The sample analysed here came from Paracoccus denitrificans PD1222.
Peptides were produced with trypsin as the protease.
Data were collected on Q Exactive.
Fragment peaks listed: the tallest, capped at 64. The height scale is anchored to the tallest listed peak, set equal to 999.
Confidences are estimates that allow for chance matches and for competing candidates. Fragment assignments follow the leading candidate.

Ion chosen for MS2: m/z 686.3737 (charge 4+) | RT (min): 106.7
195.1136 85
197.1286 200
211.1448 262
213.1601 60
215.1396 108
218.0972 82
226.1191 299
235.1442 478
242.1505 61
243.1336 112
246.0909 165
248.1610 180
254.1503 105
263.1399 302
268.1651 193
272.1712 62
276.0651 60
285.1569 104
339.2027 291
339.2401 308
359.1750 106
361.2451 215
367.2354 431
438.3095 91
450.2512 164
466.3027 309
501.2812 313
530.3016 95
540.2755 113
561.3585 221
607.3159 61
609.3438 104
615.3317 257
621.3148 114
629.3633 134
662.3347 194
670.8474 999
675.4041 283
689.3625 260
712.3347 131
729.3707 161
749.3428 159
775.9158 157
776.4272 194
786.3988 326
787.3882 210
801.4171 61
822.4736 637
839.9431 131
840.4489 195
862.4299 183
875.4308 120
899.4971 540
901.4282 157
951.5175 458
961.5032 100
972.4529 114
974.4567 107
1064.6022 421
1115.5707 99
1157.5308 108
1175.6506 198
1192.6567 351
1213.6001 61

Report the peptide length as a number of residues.
It has 25 residues.

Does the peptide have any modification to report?
No.

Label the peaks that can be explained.
197.1286: b2
211.1448: internal-PI
213.1601: internal-IV
215.1396: internal-LT
226.1191: internal-PQ
235.1442: internal-VY-CO
242.1505: internal-IQ
243.1336: internal-IE
248.1610: y2
254.1503: b3
263.1399: internal-VY
268.1651: internal-PGI
339.2027: internal-QPI
339.2401: a4
361.2451: y3
367.2354: b4
438.3095: a5
466.3027: b5
530.3016: internal-PGIVY
561.3585: y5
629.3633: b6
662.3347: b13-NH3++
670.8474: b13++
675.4041: y6
775.9158: b15++
801.4171: b8
822.4736: y7
839.9431: b16++
840.4489: b16++ isotope
951.5175: y8
1064.6022: y9
1115.5707: b11
1192.6567: y10

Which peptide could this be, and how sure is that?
{"VPGIVYGDGKEPQPIQIEFNSLLTK": 0.99}

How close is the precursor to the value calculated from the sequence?
Expected m/z 686.3733; deviation +0.6 ppm.